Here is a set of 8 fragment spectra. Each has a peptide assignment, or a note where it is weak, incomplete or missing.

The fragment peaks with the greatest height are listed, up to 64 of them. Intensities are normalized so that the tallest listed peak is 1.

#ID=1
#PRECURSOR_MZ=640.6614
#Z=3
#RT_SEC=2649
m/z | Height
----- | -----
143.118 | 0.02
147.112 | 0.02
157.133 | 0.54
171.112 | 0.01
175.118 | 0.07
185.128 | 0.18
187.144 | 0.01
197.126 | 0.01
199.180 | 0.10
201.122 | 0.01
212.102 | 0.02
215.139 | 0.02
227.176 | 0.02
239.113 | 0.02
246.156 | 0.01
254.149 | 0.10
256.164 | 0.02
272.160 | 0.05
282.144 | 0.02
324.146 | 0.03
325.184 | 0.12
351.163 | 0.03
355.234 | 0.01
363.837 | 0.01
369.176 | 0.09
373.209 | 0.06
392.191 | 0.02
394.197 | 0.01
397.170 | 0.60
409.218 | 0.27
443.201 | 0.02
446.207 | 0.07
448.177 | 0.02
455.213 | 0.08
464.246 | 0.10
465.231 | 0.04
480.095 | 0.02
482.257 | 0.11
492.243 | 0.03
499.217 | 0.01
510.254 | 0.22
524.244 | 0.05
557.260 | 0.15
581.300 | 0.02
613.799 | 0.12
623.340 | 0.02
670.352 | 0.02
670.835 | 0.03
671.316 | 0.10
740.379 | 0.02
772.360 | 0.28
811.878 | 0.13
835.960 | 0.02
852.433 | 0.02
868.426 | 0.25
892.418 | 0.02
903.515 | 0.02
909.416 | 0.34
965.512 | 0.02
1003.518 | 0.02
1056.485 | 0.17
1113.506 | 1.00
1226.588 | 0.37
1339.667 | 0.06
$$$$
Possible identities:
#1 ALLN[Ammonia-loss]ADLIGFHTFDYAR - moderate, 70%
#2 none of these - very weak, 30%
Explained peaks:
* 143.12 = int(IG-28)
* 157.13 = a2
* 171.11 = int(IG)
* 175.12 = y1
* 185.13 = b2
* 199.18 = int(LL-28)
* 227.18 = int(LL)
* 239.11 = int(HT)
* 246.16 = y2
* 282.14 = int(LN[Ammonia-loss]A)
* 392.19 = y3-17
* 397.17 = int(LN[Ammonia-loss]AD)
* 409.22 = y3
* 443.20 = int(GFHT)
* 446.21 = y7-18(2+)
* 455.21 = y7(2+)
* 524.24 = y4
* 557.26 = y9(2+)
* 613.80 = y10(2+)
* 671.32 = y5
* 772.36 = y6
* 811.88 = y14(2+)
* 868.43 = y15(2+)
* 909.42 = y7
* 1056.49 = y8
* 1113.51 = y9
* 1226.59 = y10
* 1339.67 = y11

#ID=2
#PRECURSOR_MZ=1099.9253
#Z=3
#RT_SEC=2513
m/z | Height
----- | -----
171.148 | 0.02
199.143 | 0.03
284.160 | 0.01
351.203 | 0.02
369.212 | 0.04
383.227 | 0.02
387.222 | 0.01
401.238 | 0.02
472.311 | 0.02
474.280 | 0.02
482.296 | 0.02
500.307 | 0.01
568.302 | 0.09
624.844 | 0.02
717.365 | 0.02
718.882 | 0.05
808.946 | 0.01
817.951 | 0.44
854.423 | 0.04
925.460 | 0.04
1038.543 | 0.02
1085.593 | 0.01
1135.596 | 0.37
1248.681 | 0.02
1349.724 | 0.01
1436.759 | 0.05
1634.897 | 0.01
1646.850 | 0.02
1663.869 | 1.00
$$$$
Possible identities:
#1 DLKPENLLLDAQGNLKVSDFGLSALSRQ[Deamidated]VR - very weak, 35%
#2 none of these - moderate, 65%
Explained peaks:
* 718.88 = y13(2+)
* 808.95 = b15-18(2+)
* 817.95 = b15(2+)
* 1349.72 = y12
* 1436.76 = y13
* 1634.90 = b15

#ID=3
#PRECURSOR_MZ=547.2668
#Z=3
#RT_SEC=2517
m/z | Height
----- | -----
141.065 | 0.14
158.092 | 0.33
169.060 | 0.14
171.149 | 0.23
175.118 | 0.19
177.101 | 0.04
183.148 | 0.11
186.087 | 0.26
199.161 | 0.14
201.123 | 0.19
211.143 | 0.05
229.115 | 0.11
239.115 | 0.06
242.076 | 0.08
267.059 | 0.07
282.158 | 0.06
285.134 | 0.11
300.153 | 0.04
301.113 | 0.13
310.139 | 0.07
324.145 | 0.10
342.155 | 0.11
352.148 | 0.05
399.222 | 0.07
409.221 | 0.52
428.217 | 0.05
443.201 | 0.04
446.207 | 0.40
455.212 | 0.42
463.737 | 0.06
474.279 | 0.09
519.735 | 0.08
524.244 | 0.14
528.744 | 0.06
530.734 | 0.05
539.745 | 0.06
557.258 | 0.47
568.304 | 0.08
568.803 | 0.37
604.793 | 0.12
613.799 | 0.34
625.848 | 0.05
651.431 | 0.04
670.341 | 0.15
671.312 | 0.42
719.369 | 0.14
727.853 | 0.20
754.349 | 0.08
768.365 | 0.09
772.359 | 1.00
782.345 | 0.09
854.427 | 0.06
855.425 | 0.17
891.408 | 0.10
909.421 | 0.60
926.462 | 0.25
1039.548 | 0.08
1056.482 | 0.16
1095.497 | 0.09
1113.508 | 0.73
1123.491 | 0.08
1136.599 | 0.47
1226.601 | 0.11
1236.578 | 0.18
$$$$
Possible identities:
#1 NADLIGFHTFDYAR - very strong, 99%
Chemical formula: C75H106N20O22; Mass error: -0.3 ppm; Cleavage: one end was not made by the enzyme; Order not fixed by the main ion series: N1-A2, Y12-A13
Explained peaks:
* 158.09 = a2
* 169.06 = b2-17
* 175.12 = y1
* 186.09 = b2
* 201.12 = int(DL-28)
* 229.12 = int(DL)
* 239.12 = int(HT)
* 285.13 = int(FH)
* 300.15 = int(ADL)
* 301.11 = b3
* 342.16 = int(GFH)
* 399.22 = int(DLIG)
* 409.22 = y3
* 443.20 = int(GFHT)
* 446.21 = y7-18(2+)
* 455.21 = y7(2+)
* 524.24 = y4
* 528.74 = y8(2+)
* 557.26 = y9(2+)
* 604.79 = y10-18(2+)
* 613.80 = y10(2+)
* 670.34 = y11(2+)
* 671.31 = y5
* 727.85 = y12(2+)
* 754.35 = y6-18
* 772.36 = y6
* 891.41 = y7-18
* 909.42 = y7
* 1056.48 = y8
* 1095.50 = y9-18
* 1113.51 = y9
* 1226.60 = y10

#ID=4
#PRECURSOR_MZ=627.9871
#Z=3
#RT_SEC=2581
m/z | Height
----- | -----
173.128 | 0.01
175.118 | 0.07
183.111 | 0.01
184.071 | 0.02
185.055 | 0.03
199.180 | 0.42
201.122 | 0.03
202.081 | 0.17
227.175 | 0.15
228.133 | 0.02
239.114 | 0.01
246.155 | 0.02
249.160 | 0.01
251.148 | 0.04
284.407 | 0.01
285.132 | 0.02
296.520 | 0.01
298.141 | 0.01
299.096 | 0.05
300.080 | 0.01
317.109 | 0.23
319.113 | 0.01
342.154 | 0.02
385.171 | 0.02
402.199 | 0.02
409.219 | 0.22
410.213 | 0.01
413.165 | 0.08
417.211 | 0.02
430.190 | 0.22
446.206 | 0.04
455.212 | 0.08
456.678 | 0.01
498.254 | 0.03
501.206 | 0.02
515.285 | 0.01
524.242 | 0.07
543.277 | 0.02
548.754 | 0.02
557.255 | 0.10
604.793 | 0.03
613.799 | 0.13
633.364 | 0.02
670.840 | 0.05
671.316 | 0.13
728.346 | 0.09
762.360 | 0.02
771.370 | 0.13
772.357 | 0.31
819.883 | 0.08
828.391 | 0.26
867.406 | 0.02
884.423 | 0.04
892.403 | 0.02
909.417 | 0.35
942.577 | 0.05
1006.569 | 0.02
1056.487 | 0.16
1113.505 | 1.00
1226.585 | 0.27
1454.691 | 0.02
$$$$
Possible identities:
#1 LLNSDLIGFHTFDYAR - very strong, 99%
Chemical formula: C87H128N22O25; Mass error: -1.4 ppm; Cleavage: one end was not made by the enzyme; Order not fixed by the main ion series: none
Explained peaks:
* 175.12 = y1
* 184.07 = int(NS-18)
* 199.18 = a2
* 202.08 = int(NS)
* 227.18 = b2
* 228.13 = int(LN)
* 239.11 = int(HT)
* 246.16 = y2
* 285.13 = int(FH)
* 299.10 = int(NSD-18)
* 317.11 = int(NSD)
* 342.15 = int(GFH)
* 409.22 = y3
* 430.19 = int(LNSD)
* 446.21 = y7-18(2+)
* 455.21 = y7(2+)
* 501.21 = int(HTFD)
* 524.24 = y4
* 543.28 = b5
* 557.26 = y9(2+)
* 604.79 = y10-18(2+)
* 613.80 = y10(2+)
* 671.32 = y5
* 762.36 = y13-18(2+)
* 771.37 = y13(2+)
* 772.36 = y6
* 819.88 = y14-17(2+)
* 828.39 = y14(2+)
* 909.42 = y7
* 1056.49 = y8
* 1113.51 = y9
* 1226.59 = y10
* 1454.69 = y12

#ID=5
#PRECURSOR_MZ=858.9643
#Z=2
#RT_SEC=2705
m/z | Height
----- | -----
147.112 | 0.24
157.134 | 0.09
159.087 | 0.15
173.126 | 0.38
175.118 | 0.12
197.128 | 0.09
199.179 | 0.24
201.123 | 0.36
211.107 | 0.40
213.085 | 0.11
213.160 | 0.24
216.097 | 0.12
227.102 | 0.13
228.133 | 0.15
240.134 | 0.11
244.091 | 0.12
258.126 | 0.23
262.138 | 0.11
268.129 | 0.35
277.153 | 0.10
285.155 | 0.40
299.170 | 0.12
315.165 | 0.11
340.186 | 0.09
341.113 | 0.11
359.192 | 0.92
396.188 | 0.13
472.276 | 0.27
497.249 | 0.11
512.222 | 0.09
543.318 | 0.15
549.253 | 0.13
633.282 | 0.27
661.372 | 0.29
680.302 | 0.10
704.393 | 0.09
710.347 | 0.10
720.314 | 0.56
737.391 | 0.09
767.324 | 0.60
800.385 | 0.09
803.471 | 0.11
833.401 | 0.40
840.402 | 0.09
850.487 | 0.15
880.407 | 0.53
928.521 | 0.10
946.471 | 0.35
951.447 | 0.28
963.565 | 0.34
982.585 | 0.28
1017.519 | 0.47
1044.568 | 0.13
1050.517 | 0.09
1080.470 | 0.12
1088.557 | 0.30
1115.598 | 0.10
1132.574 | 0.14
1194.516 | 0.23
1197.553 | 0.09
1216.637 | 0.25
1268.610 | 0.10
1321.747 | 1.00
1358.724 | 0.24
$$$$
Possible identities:
#1 LD[Dehydrated]GQPELFIHIIPDK - strong, 90%
Chemical formula: C81H125N19O22; Mass error: -6.2 ppm; Order not fixed by the main ion series: L1-D2, P5-H10
Explained peaks:
* 147.11 = y1
* 211.11 = b2
* 240.13 = a3
* 262.14 = y2
* 268.13 = b3
* 340.19 = int(PEL)
* 359.19 = y3
* 396.19 = b4
* 472.28 = y4
* 661.37 = y11(2+)
* 737.39 = int(PELFIH)
* 1132.57 = b10
* 1321.75 = y11
* 1358.72 = b12

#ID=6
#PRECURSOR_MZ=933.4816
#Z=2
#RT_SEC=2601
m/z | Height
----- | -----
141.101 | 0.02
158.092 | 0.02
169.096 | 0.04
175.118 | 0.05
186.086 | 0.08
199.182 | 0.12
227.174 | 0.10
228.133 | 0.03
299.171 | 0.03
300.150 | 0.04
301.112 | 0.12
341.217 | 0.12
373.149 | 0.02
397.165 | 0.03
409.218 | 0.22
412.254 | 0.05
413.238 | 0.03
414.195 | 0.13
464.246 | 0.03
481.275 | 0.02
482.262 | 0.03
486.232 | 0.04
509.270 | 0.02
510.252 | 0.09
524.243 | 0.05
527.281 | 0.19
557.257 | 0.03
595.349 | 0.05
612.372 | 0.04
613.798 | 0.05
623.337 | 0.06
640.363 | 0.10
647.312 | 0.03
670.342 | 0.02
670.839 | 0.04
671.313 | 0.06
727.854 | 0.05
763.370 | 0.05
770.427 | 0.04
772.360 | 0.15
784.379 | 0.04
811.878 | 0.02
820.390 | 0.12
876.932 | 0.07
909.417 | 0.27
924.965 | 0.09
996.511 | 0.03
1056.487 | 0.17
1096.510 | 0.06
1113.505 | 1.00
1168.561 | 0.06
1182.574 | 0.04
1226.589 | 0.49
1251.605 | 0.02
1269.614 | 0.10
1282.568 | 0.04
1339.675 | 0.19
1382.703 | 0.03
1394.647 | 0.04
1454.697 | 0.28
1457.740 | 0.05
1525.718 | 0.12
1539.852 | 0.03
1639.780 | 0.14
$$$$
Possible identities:
#1 LLNADLIGFHTFDYAR - very strong, 99%
Chemical formula: C87H128N22O24; Mass error: +0.8 ppm; Cleavage: one end was not made by the enzyme; Order not fixed by the main ion series: Y14-A15
Explained peaks:
* 158.09 = y1-17
* 175.12 = y1
* 186.09 = int(NA)
* 199.18 = a2
* 227.17 = b2
* 228.13 = int(LN)
* 299.17 = int(LNA)
* 301.11 = int(NAD)
* 341.22 = b3
* 409.22 = y3
* 412.25 = b4
* 413.24 = int(ADLI)
* 414.20 = int(LNAD)
* 509.27 = b5-18
* 510.25 = b5-17
* 524.24 = y4
* 527.28 = b5
* 557.26 = y9(2+)
* 612.37 = a6
* 613.80 = y10(2+)
* 623.34 = b6-17
* 640.36 = b6
* 670.34 = y11(2+)
* 671.31 = y5
* 727.85 = y12(2+)
* 763.37 = y13(2+)
* 772.36 = y6
* 811.88 = y14-17(2+)
* 820.39 = y14(2+)
* 876.93 = y15(2+)
* 909.42 = y7
* 924.97 = prec-17(2+)
* 1056.49 = y8
* 1113.51 = y9
* 1226.59 = y10
* 1339.68 = y11
* 1454.70 = y12
* 1457.74 = b13
* 1639.78 = y14

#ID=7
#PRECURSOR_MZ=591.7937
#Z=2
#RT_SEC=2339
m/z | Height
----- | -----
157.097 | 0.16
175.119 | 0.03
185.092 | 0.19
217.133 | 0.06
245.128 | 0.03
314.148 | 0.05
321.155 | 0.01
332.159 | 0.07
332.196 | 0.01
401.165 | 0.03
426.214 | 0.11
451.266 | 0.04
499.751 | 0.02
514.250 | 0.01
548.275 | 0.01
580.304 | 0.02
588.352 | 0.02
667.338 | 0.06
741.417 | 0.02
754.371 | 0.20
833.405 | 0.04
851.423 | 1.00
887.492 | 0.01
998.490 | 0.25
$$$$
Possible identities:
#1 SPFPSSEIYR - very strong, 99%
Chemical formula: C54H79N13O17; Mass error: +1.0 ppm; Cleavage: one end was not made by the enzyme; Order not fixed by the main ion series: I8-Y9
Explained peaks:
* 157.10 = a2
* 175.12 = y1
* 185.09 = b2
* 217.13 = int(PF-28)
* 245.13 = int(PF)
* 314.15 = b3-18
* 321.16 = y2-17
* 332.16 = b3
* 401.17 = int(PSSE)
* 426.21 = y7(2+)
* 451.27 = y3
* 499.75 = y8(2+)
* 514.25 = int(PSSEI)
* 548.28 = y9(2+)
* 580.30 = y4
* 667.34 = y5
* 754.37 = y6
* 833.41 = y7-18
* 851.42 = y7
* 998.49 = y8

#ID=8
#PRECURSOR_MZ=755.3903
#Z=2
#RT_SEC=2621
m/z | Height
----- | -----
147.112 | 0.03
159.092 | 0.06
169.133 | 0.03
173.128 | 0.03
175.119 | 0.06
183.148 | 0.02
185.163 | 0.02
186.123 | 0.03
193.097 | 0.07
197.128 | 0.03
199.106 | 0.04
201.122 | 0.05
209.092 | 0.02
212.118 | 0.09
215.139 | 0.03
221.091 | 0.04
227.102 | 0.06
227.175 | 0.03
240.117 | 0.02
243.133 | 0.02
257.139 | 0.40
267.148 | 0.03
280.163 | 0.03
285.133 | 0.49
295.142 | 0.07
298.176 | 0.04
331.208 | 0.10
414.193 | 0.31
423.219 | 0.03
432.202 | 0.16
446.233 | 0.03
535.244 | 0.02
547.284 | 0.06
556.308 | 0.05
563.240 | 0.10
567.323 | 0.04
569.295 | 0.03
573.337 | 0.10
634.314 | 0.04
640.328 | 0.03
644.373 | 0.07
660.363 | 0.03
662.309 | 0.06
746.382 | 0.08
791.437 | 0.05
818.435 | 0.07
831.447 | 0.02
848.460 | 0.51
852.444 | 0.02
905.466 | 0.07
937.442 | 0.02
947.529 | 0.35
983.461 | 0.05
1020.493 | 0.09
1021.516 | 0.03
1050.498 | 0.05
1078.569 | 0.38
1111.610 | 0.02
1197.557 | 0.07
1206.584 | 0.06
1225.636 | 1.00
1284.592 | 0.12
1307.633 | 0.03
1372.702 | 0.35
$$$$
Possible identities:
#1 HFFMVGFAPLTSR - very strong, 99%
Chemical formula: C72H104N18O16S; Mass error: +4.1 ppm; Cleavage: one end was not made by the enzyme; Order not fixed by the main ion series: P9-S12
Explained peaks:
* 175.12 = y1
* 197.13 = int(LT-18)
* 215.14 = int(LT)
* 257.14 = a2
* 267.15 = int(FF-28)
* 285.13 = b2
* 295.14 = int(FF)
* 414.19 = b3-18
* 432.20 = b3
* 535.24 = a4
* 556.31 = y5-17
* 563.24 = b4
* 573.34 = y5
* 634.31 = a5
* 644.37 = y6
* 662.31 = b5
* 746.38 = prec-18(2+)
* 791.44 = y7
* 848.46 = y8
* 937.44 = b8
* 947.53 = y9
* 1078.57 = y10
* 1225.64 = y11
* 1372.70 = y12

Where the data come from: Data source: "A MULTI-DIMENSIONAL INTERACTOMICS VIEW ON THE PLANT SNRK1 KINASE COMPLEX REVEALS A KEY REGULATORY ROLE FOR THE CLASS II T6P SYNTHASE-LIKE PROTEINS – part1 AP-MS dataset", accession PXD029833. Species sampled: Arabidopsis thaliana. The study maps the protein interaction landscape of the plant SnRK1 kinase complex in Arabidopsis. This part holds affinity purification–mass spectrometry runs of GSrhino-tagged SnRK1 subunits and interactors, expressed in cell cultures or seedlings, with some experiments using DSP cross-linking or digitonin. Protease for the digest: trypsin.